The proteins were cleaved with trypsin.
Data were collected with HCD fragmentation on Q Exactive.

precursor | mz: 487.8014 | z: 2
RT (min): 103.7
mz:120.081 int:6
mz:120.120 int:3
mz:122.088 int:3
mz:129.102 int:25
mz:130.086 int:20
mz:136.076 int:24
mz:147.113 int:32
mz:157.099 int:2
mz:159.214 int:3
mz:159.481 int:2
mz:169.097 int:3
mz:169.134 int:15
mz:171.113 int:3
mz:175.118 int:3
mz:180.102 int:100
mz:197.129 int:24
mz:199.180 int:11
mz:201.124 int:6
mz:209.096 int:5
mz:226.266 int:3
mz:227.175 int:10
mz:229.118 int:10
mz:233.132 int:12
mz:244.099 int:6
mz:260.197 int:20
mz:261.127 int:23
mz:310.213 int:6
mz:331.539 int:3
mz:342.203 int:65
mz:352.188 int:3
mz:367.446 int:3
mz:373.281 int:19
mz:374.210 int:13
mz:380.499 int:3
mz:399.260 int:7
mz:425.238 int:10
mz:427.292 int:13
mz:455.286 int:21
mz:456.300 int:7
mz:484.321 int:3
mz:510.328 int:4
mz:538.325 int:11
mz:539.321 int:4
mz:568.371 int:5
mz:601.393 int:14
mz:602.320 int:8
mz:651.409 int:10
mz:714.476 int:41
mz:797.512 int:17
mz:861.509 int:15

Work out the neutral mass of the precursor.
973.588 Da, the result of (m/z minus 1.00728) times 2.

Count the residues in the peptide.
The peptide is 8 residues long.

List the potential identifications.
IM(+15.99)LIDLLK
Confidence in the match: secure, 99%

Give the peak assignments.
mz,ion
147.113,y1+ +K
260.197,y2+ +L
373.281,y3+ +L
601.393,y5+ +ID
714.476,y6+ +L
861.509,y7+ +M(+15.99)
261.127,b2+ +IM(+15.99)
374.210,b3+ +L
602.320,b5+ +ID
129.102,y1-H2O+
130.086,y1-NH3+
797.512,y7-CH4SO+
197.129,b2-CH4SO+
310.213,b3-CH4SO+
538.325,b5-CH4SO+
651.409,b6-CH4SO+
233.132,a2+
342.203,int(LID)
455.286,int(LIDL)

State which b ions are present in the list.
b2, b3 and b5.

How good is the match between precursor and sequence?
Since the calculated m/z is 487.8014, the error works out to +0.1 ppm.

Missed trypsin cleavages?
No missed cleavages.

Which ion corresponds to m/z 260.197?
Ion: y2+. m/z: 260.197. Corresponds to the last 2 residues (LK), charge 1+.